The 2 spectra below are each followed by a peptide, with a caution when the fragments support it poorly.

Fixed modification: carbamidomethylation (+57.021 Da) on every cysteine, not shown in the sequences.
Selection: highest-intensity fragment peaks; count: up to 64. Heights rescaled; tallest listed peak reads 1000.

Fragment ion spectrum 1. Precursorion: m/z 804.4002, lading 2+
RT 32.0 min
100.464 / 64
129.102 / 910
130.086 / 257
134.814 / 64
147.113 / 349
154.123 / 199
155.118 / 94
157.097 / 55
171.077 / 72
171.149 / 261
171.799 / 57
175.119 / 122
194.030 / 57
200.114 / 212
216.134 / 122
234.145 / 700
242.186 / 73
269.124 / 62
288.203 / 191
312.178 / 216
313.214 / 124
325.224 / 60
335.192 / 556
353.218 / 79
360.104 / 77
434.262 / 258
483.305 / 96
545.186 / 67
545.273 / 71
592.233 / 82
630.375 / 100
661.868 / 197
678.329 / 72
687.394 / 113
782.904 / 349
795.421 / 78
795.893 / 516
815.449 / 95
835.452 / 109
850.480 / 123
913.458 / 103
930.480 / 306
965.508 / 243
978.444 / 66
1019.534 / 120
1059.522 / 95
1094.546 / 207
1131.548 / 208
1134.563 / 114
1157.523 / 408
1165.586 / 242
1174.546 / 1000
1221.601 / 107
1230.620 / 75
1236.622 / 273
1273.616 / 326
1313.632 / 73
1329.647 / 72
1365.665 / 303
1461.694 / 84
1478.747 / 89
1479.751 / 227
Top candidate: (carb)-RIGIFGQDEDVTSK (moderate, 70%); alternatively none of these (very low, 30%)
Peaks accounted for:
147.113	y1
234.145	y2
335.192	y3
434.262	y4
678.329	y6
978.444	y9
200.114	b1
483.305	b4
630.375	b5
687.394	b6
815.449	b7
930.480	b8
1059.522	b9
1174.546	b10
1273.616	b11
1461.694	b13
129.102	y1-H2O
130.086	y1-NH3
216.134	y2-H2O
913.458	b8-NH3
1157.523	b10-NH3
795.893	parent-NH3^2+
360.104	int. DED

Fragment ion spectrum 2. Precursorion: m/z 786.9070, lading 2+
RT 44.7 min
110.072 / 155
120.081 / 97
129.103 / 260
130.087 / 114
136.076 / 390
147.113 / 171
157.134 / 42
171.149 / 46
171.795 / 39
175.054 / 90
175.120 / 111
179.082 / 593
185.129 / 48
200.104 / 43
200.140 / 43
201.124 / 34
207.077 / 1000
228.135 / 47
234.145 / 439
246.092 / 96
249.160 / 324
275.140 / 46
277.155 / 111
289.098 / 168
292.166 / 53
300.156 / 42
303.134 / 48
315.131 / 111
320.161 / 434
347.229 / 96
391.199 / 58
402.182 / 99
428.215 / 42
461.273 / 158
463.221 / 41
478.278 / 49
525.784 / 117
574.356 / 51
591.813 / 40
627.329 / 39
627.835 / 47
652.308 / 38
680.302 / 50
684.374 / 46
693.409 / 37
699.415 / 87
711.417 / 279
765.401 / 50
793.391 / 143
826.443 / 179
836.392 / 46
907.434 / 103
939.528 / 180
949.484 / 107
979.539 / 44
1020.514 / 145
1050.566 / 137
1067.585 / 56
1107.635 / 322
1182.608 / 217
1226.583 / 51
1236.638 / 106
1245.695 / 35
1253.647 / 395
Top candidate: (carb)-YIADQLDHLNISK (moderate, 80%); alternatively none of these (very low, 20%)
Peaks accounted for:
147.113	y1
234.145	y2
347.229	y3
461.273	y4
574.356	y5
711.417	y6
826.443	y7
939.528	y8
1067.585	y9
1182.608	y10
591.813	y10^2+
1253.647	y11
627.329	y11^2+
207.077	b1
320.161	b2
391.199	b3
1226.583	b10
129.103	y1-H2O
130.087	y1-NH3
693.409	y6-H2O
1050.566	y9-NH3
525.784	y9-NH3^2+
179.082	a1
292.166	a2
157.134	int. IA-CO
185.129	int. IA
200.140	int. LN-CO
201.124	int. IS
228.135	int. LN
300.156	int. IAD
315.131	int. ADQ
428.215	int. IADQ
478.278	int. HLNI
110.072	immonium H
136.076	immonium Y
627.835	y11^2+ iso1

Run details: The sample derives from Mus musculus. A biotinylated, photoreactive chemoproteomics probe mimicking the osteogenic oxysterol 20(S)-hydroxycholesterol was used to map its protein interactors in membranes of living mouse fibroblasts. Probe pulldowns with competition by 20(S)-hydroxycholesterol and related sterols were quantified by TMT multiplexing or label-free analysis. Biotinylated probe pulldowns from NIH3T3 cell lysates; on-bead reduction, alkylation and trypsin digestion; C18 stage-tip desalting; TMT6/TMT10 labelling or label-free; Orbitrap Eclipse with real-time search and Q Exactive HF. Proteins were cut into peptides with trypsin. Peptide fragmentation: HCD.